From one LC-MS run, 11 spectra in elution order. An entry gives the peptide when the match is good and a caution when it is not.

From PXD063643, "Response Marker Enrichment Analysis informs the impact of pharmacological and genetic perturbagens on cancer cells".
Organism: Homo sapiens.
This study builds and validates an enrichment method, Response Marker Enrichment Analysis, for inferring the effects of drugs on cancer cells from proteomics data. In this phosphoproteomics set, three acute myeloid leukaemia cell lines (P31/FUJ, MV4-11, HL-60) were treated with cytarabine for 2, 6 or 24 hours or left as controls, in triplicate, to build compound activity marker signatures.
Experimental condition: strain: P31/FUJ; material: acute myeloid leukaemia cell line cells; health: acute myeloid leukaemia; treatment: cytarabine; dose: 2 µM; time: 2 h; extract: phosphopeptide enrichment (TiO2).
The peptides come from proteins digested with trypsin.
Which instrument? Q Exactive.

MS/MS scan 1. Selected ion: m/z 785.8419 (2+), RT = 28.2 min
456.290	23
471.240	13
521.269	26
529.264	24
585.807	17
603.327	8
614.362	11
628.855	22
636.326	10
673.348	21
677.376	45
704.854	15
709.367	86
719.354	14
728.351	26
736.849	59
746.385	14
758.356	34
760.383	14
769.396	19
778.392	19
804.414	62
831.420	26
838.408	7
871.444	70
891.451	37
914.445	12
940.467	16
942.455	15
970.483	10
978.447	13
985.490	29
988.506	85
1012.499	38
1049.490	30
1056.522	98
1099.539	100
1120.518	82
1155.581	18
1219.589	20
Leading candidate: S(+79.97)PSVAAM(+15.99)ASPQLC(+57.02)R [90%]; SPS(+79.97)VAAM(+15.99)ASPQLC(+57.02)R [5%]
Elemental formula: C60H104N19O24PS2
Labelled peaks (best match): [(1056.522, "y_10-64"), (1120.518, "y_10"), (736.849, "p-98^2"), (1049.490, "y_9"), (985.490, "y_9-64"), (831.420, "y_7"), (673.348, "y_5"), (1219.589, "y_11"), (760.383, "y_6"), (978.447, "y_8")]

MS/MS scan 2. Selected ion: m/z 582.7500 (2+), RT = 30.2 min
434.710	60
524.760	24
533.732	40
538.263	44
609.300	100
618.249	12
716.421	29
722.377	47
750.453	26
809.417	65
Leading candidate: SS(+79.97)TSLAFESR [40%]; S(+79.97)STSLAFESR [35%]; SST(+79.97)SLAFESR [10%]
Labelled peaks (best match): [(609.300, "y_5"), (809.417, "y_7"), (722.377, "y_6"), (538.263, "y_4")]

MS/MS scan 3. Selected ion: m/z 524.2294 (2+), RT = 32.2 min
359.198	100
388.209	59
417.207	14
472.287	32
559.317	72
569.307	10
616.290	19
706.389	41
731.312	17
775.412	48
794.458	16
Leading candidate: SSS(+79.97)FSLPSR [95%]
Elemental formula: C41H67N12O18P
Labelled peaks: [(359.198, "y_3"), (559.317, "y_5"), (388.209, "y_7-98^2"), (775.412, "y_7-98"), (706.389, "y_6"), (472.287, "y_4")]

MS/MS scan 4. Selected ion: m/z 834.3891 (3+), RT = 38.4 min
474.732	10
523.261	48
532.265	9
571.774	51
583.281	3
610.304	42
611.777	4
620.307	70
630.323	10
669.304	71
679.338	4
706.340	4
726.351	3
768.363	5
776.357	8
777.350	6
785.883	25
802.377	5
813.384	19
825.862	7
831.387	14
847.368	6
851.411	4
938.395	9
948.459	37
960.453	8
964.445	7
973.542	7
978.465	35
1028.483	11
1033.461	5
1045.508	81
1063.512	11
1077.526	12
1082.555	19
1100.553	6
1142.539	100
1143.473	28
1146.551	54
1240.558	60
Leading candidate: IPM(+15.99)TPTSSFVSPPPPTAS(+79.97)PHSNR [50%]; IPM(+15.99)TPTSSFVSPPPPT(+79.97)ASPHSNR [40%]
Labelled peaks (best match): [(1045.508, "y_10-98"), (669.304, "y_12^2"), (620.307, "y_12-98^2"), (1240.558, "y_11"), (1146.551, "b_11-18"), (523.261, "y_10-98^2"), (610.304, "y_5"), (948.459, "y_9-98"), (978.465, "b_9"), (1143.473, "y_10"), (813.384, "b_8-18"), (831.387, "b_8"), (1077.526, "b_10"), (474.732, "y_9-98^2"), (960.453, "b_9-18"), (964.445, "y_18-18^2"), (1100.553, "b_11-64"), (611.777, "y_11-18^2"), (851.411, "y_8-98"), (679.338, "y_6-98"), (726.351, "b_7-18")]

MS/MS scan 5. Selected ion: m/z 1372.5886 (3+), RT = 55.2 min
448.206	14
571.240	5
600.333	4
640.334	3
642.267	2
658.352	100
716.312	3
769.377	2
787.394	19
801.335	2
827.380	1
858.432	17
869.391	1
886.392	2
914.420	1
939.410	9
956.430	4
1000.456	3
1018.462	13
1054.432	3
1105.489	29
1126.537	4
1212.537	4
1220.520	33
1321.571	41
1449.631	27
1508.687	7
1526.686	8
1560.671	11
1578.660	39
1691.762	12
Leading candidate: NLSPSQEEAGLEDGVSGEIS(+79.97)DTELEQTDSC(+57.02)AEPLSEGR [50%]; NLSPSQEEAGLEDGVS(+79.97)GEISDTELEQTDSC(+57.02)AEPLSEGR [25%]; NLSPSQEEAGLEDGVSGEISDT(+79.97)ELEQTDSC(+57.02)AEPLSEGR [15%]
Labelled peaks (best match): [(658.352, "y_6"), (1321.571, "y_12"), (1578.660, "y_14"), (1220.520, "y_11"), (1105.489, "y_10"), (1449.631, "y_13"), (787.394, "y_7"), (858.432, "y_8"), (1018.462, "y_9"), (1691.762, "y_15"), (1560.671, "y_14-18"), (939.410, "b_9-17"), (1526.686, "b_15"), (1508.687, "b_15-18"), (571.240, "internal-PSQEE"), (956.430, "b_9"), (1126.537, "b_11"), (640.334, "y_6-18"), (1000.456, "y_9-18"), (716.312, "y_13-18^2"), (769.377, "y_7-18")]

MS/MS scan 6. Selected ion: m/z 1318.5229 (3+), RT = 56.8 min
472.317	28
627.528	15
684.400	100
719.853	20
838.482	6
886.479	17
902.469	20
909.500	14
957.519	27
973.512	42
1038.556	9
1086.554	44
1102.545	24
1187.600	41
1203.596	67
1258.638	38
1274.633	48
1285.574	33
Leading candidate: IDEPST(+79.97)PYHSM(+15.99)MGDDEDAC(+57.02)SDTEATEAM(+15.99)APDILAR [15%]; IDEPSTPYHSM(+15.99)MGDDEDAC(+57.02)S(+79.97)DTEATEAM(+15.99)APDILAR [10%]; IDEPS(+79.97)TPYHSM(+15.99)MGDDEDAC(+57.02)SDTEATEAM(+15.99)APDILAR [10%]; IDEPS(+79.97)TPYHSMM(+15.99)GDDEDAC(+57.02)SDTEATEAM(+15.99)APDILAR [10%]; anything else [55%]
Labelled peaks (best match): [(684.400, "y_6"), (1203.596, "y_11"), (1274.633, "y_12"), (973.512, "y_9"), (472.317, "y_4"), (1102.545, "y_10"), (902.469, "y_8"), (1038.556, "y_10-64")]

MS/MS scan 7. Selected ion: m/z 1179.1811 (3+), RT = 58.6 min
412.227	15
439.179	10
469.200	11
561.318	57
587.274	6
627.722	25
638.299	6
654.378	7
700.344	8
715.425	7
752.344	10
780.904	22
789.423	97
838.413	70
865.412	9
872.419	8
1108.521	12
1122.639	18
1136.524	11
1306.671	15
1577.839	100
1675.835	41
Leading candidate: VEMGTS(+79.97)SQNDVDMSWIPQETLNQINKAS(+79.97)PR [15%]; VEMGTSS(+79.97)QNDVDMSWIPQETLNQINKAS(+79.97)PR [15%]; VEMGTSSQNDVDMS(+79.97)WIPQETLNQINKAS(+79.97)PR [15%]; VEMGT(+79.97)SSQNDVDMSWIPQETLNQINKAS(+79.97)PR [10%]; anything else [45%]
Labelled peaks (best match): [(1577.839, "y_14-98"), (789.423, "y_14-98^2"), (838.413, "y_14^2"), (1675.835, "y_14"), (1122.639, "y_10-98"), (412.227, "y_4-98"), (752.344, "y_6"), (654.378, "y_6-98"), (638.299, "y_5")]

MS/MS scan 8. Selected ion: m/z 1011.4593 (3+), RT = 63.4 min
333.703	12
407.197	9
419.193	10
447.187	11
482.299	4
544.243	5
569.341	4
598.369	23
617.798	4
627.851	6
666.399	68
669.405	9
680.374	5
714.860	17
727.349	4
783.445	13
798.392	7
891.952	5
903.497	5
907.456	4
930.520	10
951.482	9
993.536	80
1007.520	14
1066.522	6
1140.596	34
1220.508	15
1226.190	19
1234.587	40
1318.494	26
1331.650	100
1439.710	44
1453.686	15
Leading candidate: none found

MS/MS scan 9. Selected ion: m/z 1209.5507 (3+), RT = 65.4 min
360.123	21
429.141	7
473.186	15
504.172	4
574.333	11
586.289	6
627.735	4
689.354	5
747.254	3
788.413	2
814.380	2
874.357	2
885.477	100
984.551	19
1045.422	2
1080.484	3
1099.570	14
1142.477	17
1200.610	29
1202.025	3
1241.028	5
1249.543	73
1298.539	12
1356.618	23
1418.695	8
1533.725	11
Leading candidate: (+42.01)-M(+15.99)DSAGQDINLNS(+79.97)PNKGLLSDSMTDVPVDTGVAAR [60%]; (+42.01)-M(+15.99)DSAGQDINLNSPNKGLLS(+79.97)DSMTDVPVDTGVAAR [20%]; (+42.01)-M(+15.99)DS(+79.97)AGQDINLNSPNKGLLSDSMTDVPVDTGVAAR [5%]
Labelled peaks (best match): [(885.477, "y_9"), (1200.610, "y_12"), (984.551, "y_10"), (1099.570, "y_11"), (1533.725, "y_15"), (574.333, "y_6"), (1418.695, "y_14"), (689.354, "y_7"), (788.413, "y_8")]

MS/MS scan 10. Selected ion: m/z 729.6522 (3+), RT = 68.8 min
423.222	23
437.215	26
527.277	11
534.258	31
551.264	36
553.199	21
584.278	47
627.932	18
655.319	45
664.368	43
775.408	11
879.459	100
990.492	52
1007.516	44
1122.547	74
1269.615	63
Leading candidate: ATS(+79.97)NVFAM(+15.99)FDQSQIQEFK [60%]; AT(+79.97)SNVFAM(+15.99)FDQSQIQEFK [30%]
Labelled peaks (best match): [(879.459, "y_7"), (1122.547, "y_9"), (1269.615, "y_10"), (990.492, "y_8-17"), (1007.516, "y_8"), (664.368, "y_5"), (534.258, "y_4-17"), (423.222, "y_3"), (553.199, "b_5"), (775.408, "y_6-17")]

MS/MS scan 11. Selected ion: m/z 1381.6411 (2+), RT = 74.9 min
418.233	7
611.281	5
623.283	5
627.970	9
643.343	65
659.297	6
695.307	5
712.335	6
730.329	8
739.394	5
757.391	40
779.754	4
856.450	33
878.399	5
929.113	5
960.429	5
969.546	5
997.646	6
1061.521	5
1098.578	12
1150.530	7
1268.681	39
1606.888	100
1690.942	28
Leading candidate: S(+79.97)SGTASSVAFT(+79.97)PLQGLEIVNPQAAEK [20%]; SSGTASS(+79.97)VAFT(+79.97)PLQGLEIVNPQAAEK [15%]; SS(+79.97)GTASSVAFT(+79.97)PLQGLEIVNPQAAEK [15%]; SSGTAS(+79.97)SVAFT(+79.97)PLQGLEIVNPQAAEK [15%]; anything else [35%]
Labelled peaks (best match): [(1606.888, "y_15"), (643.343, "y_6"), (757.391, "y_7"), (1268.681, "y_12"), (856.450, "y_8"), (1098.578, "y_10"), (730.329, "b_9-98"), (418.233, "y_4"), (659.297, "b_8-98"), (969.546, "y_9")]